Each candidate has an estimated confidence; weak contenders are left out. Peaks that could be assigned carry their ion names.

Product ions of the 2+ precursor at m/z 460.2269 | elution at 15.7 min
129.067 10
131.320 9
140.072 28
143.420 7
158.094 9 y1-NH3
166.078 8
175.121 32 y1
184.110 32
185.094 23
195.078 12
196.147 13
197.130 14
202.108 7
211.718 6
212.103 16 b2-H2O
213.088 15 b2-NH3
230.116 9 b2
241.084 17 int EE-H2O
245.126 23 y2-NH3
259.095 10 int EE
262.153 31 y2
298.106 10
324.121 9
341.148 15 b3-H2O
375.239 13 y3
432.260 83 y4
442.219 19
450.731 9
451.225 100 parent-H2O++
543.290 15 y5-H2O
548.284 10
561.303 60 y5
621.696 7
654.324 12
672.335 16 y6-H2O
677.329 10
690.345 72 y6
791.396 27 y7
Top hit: QTEEGLSR 99%
Modifications: none; Formula: C36H62N12O16; Precursor error: -1.6 ppm; Backbone bonds with an ion: 7 of 7; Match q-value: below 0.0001; Protein: Talin-1 isoform X1 (LOC113499982, A0A7E5W6Y1); Location: 531-538; Precursor neutral mass: 918.439 Da

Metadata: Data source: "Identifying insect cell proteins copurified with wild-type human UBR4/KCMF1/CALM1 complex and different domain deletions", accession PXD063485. Sample source (organism): Trichoplusia ni. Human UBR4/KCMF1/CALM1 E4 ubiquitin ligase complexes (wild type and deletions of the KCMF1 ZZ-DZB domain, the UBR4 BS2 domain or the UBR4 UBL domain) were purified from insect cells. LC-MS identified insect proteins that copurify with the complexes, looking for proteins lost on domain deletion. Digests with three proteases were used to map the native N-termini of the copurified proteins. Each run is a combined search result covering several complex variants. Recorded for this sample: strain: High Five cells; material: purified recombinant human UBR4/KCMF1/CALM1 complex with copurified insect proteins; extract: HisTrap affinity and size-exclusion purification. The enzyme used for digestion was trypsin. MS instrument: Orbitrap Exploris 480 | fragmentation: HCD.